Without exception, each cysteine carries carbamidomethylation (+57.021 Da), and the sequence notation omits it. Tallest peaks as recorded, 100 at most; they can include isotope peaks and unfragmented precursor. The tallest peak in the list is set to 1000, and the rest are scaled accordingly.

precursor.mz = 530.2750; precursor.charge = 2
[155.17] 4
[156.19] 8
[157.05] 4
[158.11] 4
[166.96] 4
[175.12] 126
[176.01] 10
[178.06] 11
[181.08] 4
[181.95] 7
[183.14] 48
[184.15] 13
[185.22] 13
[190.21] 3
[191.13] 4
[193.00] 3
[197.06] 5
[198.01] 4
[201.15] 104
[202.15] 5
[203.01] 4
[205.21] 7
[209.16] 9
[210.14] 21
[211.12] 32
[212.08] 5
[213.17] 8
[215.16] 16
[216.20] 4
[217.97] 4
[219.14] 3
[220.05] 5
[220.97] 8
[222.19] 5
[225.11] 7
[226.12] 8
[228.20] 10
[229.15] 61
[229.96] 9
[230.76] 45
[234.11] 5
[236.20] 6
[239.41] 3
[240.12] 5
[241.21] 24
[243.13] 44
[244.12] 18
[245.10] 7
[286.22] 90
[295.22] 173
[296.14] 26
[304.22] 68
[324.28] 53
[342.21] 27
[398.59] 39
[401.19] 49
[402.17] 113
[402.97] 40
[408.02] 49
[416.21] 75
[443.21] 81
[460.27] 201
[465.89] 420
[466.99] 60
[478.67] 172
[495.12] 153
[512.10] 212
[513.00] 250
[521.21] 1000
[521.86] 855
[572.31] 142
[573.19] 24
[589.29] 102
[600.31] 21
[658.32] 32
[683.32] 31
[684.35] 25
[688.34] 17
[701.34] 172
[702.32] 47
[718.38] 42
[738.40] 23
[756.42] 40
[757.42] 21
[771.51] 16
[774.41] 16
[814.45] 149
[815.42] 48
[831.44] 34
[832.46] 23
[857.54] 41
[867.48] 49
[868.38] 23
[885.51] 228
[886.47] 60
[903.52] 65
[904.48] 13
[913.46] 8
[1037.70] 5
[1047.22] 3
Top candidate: EVLEERER (prob. 99%)
PTMs: none; Formula: C43H74N14O17; Explained intensity: 58%; Bonds covered: 7 of 7; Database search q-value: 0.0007; Source protein: Actin-like protein ARP9 (ARP9, Q05123); Protein's organism: Saccharomyces cerevisiae; Measured neutral mass: 1058.535 Da; Stretches of unproven order: none
Fragment assignments: y1+ +R at 175.12, y2+ +E at 304.22, y3+ +R at 460.27, y4+ +E at 589.29, y4++ at 295.22, y5+ +E at 718.38, y6+ +L at 831.44, y6++ at 416.21, y7++ +V at 465.89, b2+ +EV at 229.15, b3+ +L at 342.21, b5+ +EE at 600.31, b6+ +R at 756.42, b7+ +E at 885.51, y5-NH3+ at 701.34, y6-NH3+ at 814.45, b2-H2O+ at 211.12, b3-H2O+ at 324.28, b6-H2O+ at 738.40, b7-H2O+ at 867.48, a2+ at 201.15, a7+ at 857.54, y2-H2O+ or y4-H2O++ at 286.22, y3-NH3+ or b7++ at 443.21, y4-NH3+ or a5+ at 572.31, parent-H2O++ at 521.21, y5-NH3+ M+1 at 702.32, b6+ M+1 at 757.42, y6-NH3+ M+1 at 815.42, y6+ M+1 at 832.46, b7+ M+1 at 886.47

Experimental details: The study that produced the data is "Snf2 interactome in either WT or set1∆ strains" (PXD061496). Sample origin: Saccharomyces cerevisiae. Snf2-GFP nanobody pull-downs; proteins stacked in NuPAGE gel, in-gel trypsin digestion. Sample conditions: material: Snf2-GFP affinity purification; extract: GFP nanobody pull-down, in-gel trypsin digest. enzyme=trypsin. The peptides were measured on Orbitrap Fusion. Fragment masses are of low resolution, good to about 0.5 m/z.